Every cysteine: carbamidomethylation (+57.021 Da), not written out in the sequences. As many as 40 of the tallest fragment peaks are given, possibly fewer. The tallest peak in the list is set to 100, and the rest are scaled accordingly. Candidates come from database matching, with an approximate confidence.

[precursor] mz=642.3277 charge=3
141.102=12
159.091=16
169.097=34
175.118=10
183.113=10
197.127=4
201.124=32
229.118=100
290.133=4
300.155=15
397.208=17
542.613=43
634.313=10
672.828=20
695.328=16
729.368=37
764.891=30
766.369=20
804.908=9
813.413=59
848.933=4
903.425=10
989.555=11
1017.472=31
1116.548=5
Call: LDAPALDLVNHANVFCR
Assignment confidence: secure
Chemical formula: C84H133N25O25S
Monoisotopic mass: 1923.9625 Da
Source protein: Ribosomal RNA large subunit methyltransferase G (rlmG, Q88E20)
Organism: Pseudomonas putida
Measured neutral mass: 1923.961 Da
Labelled peaks: internal-AP-CO at 141.10, internal-AP at 169.10, y1 at 175.12, a2 at 201.12, b2 at 229.12, b3 at 300.16, b4 at 397.21, y14+++ at 542.61, y11++ at 672.83, y5 at 695.33, y12++ at 729.37, y13++ at 764.89, y6 at 766.37, y14-NH3++ at 804.91, y14++ at 813.41, y15++ at 848.93, y7 at 903.43, y8 at 1017.47

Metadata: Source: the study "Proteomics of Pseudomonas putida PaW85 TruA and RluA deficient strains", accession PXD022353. The sample was prepared from Pseudomonas putida KT2440. Experimental condition: strain: PaW85 (KT2440 isogenic); material: whole cells; genotype: rluA deletion; medium: M9 glucose + casamino acids; time: mid-log phase. The protease used was trypsin. Instrument: LTQ Orbitrap XL.